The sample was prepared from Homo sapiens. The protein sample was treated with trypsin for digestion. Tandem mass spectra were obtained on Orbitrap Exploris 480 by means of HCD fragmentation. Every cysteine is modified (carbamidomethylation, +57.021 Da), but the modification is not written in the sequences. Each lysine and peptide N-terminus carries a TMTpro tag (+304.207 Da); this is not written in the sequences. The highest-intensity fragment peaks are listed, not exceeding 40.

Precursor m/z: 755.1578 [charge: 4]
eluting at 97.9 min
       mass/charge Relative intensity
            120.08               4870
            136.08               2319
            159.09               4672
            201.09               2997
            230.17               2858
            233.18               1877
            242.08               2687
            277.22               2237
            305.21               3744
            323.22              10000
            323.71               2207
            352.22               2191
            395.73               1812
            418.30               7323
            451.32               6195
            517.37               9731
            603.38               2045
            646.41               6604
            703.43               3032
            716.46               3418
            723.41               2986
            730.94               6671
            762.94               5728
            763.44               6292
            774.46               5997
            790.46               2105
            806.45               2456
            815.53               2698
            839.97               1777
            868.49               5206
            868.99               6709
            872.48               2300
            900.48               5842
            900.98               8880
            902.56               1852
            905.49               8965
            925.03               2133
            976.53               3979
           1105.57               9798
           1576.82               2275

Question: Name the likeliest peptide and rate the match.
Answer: IVEGSDAEIGMSPWQVM(ox)LFRK [0.99]

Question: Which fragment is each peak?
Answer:
451.32 → y1
762.94 → y9++
806.45 → y10++
900.48 → y12++
418.30 → b1
517.37 → b2
646.41 → b3
703.43 → b4
790.46 → b5
905.49 → b6
976.53 → b7
1105.57 → b8
730.94 → y9-CH4SO++
774.46 → y10-CH4SO++
868.49 → y12-CH4SO++
201.09 → AE internal
120.08 → imm(F)
159.09 → imm(W)
305.21 → whole tag
763.44 → y9++ iso1
868.99 → y12-CH4SO++ iso1
900.98 → y12++ iso1

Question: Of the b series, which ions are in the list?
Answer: b1, b2, b3, b4, b5, b6, b7 and b8.

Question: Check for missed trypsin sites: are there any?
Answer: The number of missed sites is 1: after R20.